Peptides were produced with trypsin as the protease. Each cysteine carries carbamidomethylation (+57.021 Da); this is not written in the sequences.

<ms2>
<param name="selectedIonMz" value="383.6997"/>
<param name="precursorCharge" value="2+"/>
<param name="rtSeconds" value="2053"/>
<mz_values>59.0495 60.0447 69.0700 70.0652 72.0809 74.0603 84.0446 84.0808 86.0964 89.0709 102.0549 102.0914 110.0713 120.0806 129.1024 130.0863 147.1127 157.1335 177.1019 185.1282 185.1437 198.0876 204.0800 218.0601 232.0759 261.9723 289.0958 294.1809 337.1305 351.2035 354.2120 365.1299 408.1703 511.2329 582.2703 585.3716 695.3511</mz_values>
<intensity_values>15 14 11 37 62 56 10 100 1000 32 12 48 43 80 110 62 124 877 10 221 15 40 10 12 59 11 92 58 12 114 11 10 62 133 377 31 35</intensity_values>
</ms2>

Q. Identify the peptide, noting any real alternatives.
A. ALACGFK (confidence 99%)

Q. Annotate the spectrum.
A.
147.1127 y1
294.1809 y2
351.2035 y3
511.2329 y4
582.2703 y5
695.3511 y6
185.1282 b2
129.1024 y1-H2O
130.0863 y1-NH3
157.1335 a2
204.0800 int. AC-CO
218.0601 int. CG
232.0759 int. AC
289.0958 int. ACG
365.1299 int. CGF
84.0808 imm(K-NH3)
86.0964 imm(L/I)
120.0806 imm(F)